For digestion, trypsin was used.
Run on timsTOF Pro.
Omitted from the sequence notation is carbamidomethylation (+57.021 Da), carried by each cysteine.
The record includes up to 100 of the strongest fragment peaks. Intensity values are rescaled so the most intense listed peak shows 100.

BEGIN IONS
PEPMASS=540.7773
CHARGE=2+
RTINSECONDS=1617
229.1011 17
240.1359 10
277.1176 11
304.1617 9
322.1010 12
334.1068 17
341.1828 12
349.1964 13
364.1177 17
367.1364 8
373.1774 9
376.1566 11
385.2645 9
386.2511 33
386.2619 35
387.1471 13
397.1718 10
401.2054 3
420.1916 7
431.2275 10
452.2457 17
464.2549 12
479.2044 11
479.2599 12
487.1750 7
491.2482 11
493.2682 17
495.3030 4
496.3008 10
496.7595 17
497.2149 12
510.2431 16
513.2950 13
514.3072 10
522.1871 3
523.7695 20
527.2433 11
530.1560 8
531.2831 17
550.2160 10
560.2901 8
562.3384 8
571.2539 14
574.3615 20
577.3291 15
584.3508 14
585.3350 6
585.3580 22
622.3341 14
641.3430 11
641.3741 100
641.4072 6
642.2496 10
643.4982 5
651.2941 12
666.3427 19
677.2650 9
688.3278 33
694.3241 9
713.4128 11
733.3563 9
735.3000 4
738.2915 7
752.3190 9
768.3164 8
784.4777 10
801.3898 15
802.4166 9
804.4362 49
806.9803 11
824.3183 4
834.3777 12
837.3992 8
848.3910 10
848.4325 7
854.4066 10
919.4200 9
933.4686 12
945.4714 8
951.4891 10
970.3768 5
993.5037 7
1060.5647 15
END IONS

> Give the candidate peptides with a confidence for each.
EFYGAQPLR - 98%

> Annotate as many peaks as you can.
b2: 277.1176
y4-H2O: 495.3030
y5: 584.3508
y6: 641.3741
y7: 804.4362

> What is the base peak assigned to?
That peak, m/z 641.3741, is y6: the last 6 residues (GAQPLR), charge 1+.

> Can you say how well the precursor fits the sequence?
The mass error is 0.0 ppm, as the calculated m/z is 540.7773.

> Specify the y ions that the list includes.
y5, y6 and y7.